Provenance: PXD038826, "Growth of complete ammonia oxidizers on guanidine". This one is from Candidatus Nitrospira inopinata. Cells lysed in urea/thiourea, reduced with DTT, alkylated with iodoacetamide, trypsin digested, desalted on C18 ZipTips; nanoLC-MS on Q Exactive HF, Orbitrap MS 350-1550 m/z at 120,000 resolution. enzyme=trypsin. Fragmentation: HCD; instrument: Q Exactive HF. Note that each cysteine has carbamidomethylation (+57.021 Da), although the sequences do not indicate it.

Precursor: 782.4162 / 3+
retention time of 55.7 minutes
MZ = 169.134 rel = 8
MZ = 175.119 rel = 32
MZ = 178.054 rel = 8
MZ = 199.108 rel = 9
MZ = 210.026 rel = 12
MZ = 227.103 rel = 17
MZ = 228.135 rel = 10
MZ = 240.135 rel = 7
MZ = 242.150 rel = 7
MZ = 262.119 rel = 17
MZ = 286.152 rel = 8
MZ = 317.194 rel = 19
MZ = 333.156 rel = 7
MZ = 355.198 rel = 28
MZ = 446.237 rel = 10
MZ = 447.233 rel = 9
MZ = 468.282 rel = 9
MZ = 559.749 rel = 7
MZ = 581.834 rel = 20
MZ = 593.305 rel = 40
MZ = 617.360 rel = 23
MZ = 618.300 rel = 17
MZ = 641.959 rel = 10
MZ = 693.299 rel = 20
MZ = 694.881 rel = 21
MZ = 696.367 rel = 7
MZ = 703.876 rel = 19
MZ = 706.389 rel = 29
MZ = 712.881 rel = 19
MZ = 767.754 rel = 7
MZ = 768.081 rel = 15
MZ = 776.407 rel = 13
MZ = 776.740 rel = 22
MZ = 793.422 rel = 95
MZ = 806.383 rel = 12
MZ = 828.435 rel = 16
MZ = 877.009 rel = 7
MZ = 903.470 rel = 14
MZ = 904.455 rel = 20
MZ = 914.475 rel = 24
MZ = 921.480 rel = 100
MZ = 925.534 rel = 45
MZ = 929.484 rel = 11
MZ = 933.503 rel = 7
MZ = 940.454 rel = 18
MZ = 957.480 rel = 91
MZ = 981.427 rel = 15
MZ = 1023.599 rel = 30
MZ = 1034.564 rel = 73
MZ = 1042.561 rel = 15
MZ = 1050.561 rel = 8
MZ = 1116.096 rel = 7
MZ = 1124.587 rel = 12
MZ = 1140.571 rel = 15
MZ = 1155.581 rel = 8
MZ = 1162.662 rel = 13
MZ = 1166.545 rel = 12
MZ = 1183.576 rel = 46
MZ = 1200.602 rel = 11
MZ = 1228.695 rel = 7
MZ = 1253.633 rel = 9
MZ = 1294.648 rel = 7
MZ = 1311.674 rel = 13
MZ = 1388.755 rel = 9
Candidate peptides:
* (carb)-AFAERPIEPEKLQSLFEAAR (prob. 90%)
Modified residues: carbamylation on the N-terminus | Matched intensity: 73% | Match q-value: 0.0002 | Protein: Nitroreductase (NITINOP_0163, A0A0S4KL71) | Species: Candidatus Nitrospira
Fragment annotation: 921.48 y8; 793.42 y7; 957.48 b8; 1034.56 y9; 1183.58 b10; 593.31 y5; 175.12 y1; 706.39 y6; 355.20 internal PEK; 776.74 p-NH3³⁺; 694.88 y12²⁺; 904.46 y8-NH3; 581.83 y10²⁺; 703.88 b12-H2O²⁺; 317.19 y3; 712.88 b12²⁺; 940.45 b8-NH3; 618.30 b5; 262.12 b2; 227.10 internal EP; 828.44 b7; 1042.56 y18²⁺; 903.47 y8-H2O; 1162.66 y10; 776.41 p-H2O³⁺; 1311.67 b11; 1166.55 b10-NH3; 929.48 a8; 446.24 y4; 199.11 internal EP-CO; 1388.76 y12; 468.28 internal PEKL; 286.15 internal ER; 1155.58 a10; 1116.10 y19²⁺; 333.16 b3; 1294.65 b11-NH3; 242.15 internal LQ